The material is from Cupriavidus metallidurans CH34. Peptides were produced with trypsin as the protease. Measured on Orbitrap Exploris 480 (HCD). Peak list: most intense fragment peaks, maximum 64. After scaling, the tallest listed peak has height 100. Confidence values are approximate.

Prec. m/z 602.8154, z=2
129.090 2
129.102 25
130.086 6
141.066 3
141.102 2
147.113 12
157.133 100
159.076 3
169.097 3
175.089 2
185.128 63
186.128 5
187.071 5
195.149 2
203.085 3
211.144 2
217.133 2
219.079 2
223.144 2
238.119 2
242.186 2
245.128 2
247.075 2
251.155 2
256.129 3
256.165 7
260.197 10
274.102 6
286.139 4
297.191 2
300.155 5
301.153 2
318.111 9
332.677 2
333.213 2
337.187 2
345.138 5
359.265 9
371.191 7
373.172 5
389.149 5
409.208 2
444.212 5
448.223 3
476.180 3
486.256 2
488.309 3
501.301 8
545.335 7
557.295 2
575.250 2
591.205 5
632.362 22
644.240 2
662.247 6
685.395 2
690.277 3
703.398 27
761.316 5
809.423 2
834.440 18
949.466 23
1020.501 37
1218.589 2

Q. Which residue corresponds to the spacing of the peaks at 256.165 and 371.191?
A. That is a gap of 115.026, so it matches aspartate (D) (residue mass 115.027).

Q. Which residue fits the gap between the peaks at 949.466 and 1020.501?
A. Gap 71.035: alanine (A), residue mass 71.037.

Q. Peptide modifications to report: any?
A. None to report.

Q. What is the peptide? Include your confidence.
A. ALADMASGEVLK
Confidence in the match: confident, 99%

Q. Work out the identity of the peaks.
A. 147.113 = y1 +K | 260.197 = y2 +L | 359.265 = y3 +V | 488.309 = y4 +E | 545.335 = y5 +G | 632.362 = y6 +S | 703.398 = y7 +A | 834.440 = y8 +M | 949.466 = y9 +D | 1020.501 = y10 +A | 185.128 = b2 +AL | 256.165 = b3 +A | 371.191 = b4 +D | 129.102 = y1-H2O | 130.086 = y1-NH3 | 242.186 = y2-H2O | 409.208 = y8-NH3^2 | 157.133 = a2 | 141.066 = int(AS-H2O) | 159.076 = int(AS) | 175.089 = int(MA-CO) | 187.071 = int(AD) | 203.085 = int(MA) | 219.079 = int(DM-CO) | 247.075 = int(DM) | 274.102 = int(SGE) | 286.139 = int(GEV) | 300.155 = int(LAD) | 318.111 = int(ADM) | 345.138 = int(ASGE) | 373.172 = int(SGEV) | 389.149 = int(ADMA)

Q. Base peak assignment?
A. The peak at m/z 157.133 comes from a2, that is, the first 2 residues (AL), charge 1+, minus CO.

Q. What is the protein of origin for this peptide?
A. Sulfurtransferase, predicted redox protein, regulator of disulfide-bond formation (sirA, Q1LQ79), residues 24 to 35.

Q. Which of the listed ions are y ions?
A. y1, y2, y3, y4, y5, y6, y7, y8, y9 and y10.

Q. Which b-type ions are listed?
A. b2, b3 and b4.